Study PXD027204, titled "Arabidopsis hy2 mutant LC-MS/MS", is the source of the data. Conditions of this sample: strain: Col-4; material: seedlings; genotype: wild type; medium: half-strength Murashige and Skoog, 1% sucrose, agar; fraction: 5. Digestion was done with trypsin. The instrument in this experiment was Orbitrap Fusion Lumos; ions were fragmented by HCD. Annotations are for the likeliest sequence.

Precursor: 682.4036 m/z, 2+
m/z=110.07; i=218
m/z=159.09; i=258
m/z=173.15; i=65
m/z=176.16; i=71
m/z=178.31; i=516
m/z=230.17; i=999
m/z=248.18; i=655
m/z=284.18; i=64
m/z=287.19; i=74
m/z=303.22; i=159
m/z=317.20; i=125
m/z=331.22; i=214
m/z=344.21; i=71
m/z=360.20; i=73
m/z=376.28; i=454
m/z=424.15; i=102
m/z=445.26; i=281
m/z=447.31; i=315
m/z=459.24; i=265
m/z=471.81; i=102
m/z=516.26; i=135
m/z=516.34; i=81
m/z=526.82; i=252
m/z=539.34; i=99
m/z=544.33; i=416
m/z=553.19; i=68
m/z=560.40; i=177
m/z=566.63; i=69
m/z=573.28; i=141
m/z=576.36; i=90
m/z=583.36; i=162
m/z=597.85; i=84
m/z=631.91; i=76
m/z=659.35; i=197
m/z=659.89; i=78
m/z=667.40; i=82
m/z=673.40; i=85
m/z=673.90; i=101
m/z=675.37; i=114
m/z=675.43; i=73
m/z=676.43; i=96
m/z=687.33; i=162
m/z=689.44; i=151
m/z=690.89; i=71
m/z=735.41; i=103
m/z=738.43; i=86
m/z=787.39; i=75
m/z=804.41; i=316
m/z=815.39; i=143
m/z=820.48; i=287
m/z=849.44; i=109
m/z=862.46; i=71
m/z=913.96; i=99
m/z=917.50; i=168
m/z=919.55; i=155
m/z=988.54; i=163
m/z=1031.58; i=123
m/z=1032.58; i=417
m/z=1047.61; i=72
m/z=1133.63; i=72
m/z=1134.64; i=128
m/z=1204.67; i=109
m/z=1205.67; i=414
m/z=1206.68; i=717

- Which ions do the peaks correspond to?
    230.17 tag ion
  376.28 y1
  544.33 b3
  804.41 b5
  447.31 y2
  820.48 y5
  445.26 b2
  560.40 y3
  917.50 b6
  988.54 b7
  919.55 y6
  689.44 y4
  317.20 b1
  675.37 b4
  673.90 p-17^2+
  673.40 p-18^2+
  516.34 a3
  787.39 b5-17
  1047.61 y7

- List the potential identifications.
  [TMT6plex]-SQVMELAK[TMT6plex]
Match probability: 0.99

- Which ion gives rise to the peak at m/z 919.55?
  m/z 919.55: y6, the last 6 residues (VMELAK), charge 1+.